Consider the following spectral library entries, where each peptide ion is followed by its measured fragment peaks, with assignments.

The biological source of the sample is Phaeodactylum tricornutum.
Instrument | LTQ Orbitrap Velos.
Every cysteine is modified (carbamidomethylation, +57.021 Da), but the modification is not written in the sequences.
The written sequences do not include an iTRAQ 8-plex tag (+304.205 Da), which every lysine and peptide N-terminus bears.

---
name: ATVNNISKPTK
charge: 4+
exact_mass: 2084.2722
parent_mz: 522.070
mz_values: [110.071,127.086,129.102,136.076,139.087,141.093,141.102,143.100,145.100,145.109,147.106,147.111,149.117,153.106,153.111,157.097,158.081,159.104,160.088,161.111,162.095,163.111,169.133,201.183,203.184,205.190,219.194,221.194,223.201,229.093,273.616,305.205,305.215,310.206,323.215,325.212,369.257,376.243,388.282,394.217,402.727,404.277,425.800,445.254,451.315,455.583,459.286,461.301,473.291,477.293,492.037,492.290,496.537,497.826,500.285,500.542,502.326,504.789,505.039,509.297,513.563,516.541,516.786,518.320,520.339,524.850,525.346,541.359,548.370,552.363,558.352,562.352,564.400,570.826,576.364,579.375,584.375,584.875,589.356,595.886,619.406,623.408,628.910,631.407,641.419,649.416,657.868,683.373,690.406,690.858,698.442,708.967,709.963,711.433,718.931,755.463,787.421,804.449,824.517,864.542]
intensity_values: [170,55,103,111,88,103,80,105,70,133,49,90,80,218,148,173,144,187,82,224,112,106,92,262,180,119,353,254,173,79,47,180,136,76,83,204,263,104,74,73,175,89,92,44,509,44,101,50,187,252,169,59,53,190,81,57,141,117,102,62,79,49,56,74,92,51,205,149,53,66,55,55,51,102,153,45,79,1000,58,92,69,114,126,50,142,605,62,53,194,52,150,71,86,94,129,103,78,508,102,65]
label: [null,null,null,null,null,null,null,null,null,null,null,null,null,null,null,null,null,null,null,null,null,null,null,null,null,null,null,null,null,null,null,null,"cleaved tag",null,null,"y3²⁺",null,"b1",null,null,null,null,null,null,"y1",null,"b2-H2O",null,null,"b2",null,null,null,null,null,null,null,null,null,null,null,null,null,null,null,null,null,"y4²⁺","a3","y2","b3-H2O",null,null,null,"b3",null,null,"y5²⁺",null,null,null,null,null,"y3-H2O","y6²⁺","y3",null,null,"b4",null,"y7²⁺",null,null,null,"b8²⁺","y8²⁺","b5-NH3","b5",null,null]
P(correct): 0.99